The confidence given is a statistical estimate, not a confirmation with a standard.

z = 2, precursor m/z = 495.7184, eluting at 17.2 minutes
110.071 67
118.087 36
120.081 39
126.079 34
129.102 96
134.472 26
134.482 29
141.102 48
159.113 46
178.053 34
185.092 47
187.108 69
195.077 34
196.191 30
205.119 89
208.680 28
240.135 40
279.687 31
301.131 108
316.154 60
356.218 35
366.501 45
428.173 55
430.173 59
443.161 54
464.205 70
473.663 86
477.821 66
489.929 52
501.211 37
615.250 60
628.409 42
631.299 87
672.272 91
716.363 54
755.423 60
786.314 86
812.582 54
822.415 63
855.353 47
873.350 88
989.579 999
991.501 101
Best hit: YHEANGNSV
Confidence: 99%
Modifications: none
Bonds covered: 7 of 8
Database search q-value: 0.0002
From protein: Serine/threonine/tyrosine-interacting-like protein 2 (STYXL2, Q5VZP5)
Location: 993-1001
Neutral mass: 989.422 Da
Order not fixed by the main ion series: Y1-H2
Peak annotations:
301.131,b2
672.272,b6
205.119,y2
873.350,b8
786.314,b7
187.108,y2-H2O
110.071,H immonium
615.250,b5
430.173,b3
428.173,b8-H2O++
501.211,b4
118.087,y1

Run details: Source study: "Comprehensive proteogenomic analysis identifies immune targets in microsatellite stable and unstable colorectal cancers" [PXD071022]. Sample species: Homo sapiens. The experiment did not involve protease digestion of the sample. Run on Orbitrap Ascend.